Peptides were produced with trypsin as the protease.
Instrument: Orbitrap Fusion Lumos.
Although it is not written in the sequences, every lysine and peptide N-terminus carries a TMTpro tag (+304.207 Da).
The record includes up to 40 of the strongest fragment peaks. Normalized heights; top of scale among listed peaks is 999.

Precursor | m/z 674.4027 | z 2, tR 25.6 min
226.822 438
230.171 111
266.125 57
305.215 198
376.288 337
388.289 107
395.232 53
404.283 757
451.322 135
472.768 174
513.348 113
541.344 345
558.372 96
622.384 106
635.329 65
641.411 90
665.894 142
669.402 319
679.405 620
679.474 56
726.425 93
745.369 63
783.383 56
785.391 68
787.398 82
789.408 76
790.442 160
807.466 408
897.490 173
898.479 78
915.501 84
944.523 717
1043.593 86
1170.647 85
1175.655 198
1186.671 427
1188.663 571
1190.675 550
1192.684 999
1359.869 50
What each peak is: 451.322 is y1, 622.384 is y3, 679.405 is y4, 807.466 is y5, 944.523 is y6, 472.768 is y6(2+), 404.283 is b1, 541.344 is b2, 669.402 is b3, 726.425 is b4, 897.490 is b6, 790.442 is y5-NH3, 376.288 is a1, 513.348 is a2, 641.411 is a3, 665.894 is prec-NH3(2+), 266.125 is HQ internal, 305.215 is tag ion
Proposed peptides: {"VHQGGNK": "very high, 99%"}
PTMs: only the fixed ones
Molecular formula: C46[13C]14H100N14[15N]4O16
Theoretical neutral mass: 1346.7916 Da
Intensity explained: 53%
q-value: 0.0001
Precursor neutral mass: 1346.791 Da
Order not shown by the fragments: G5-N6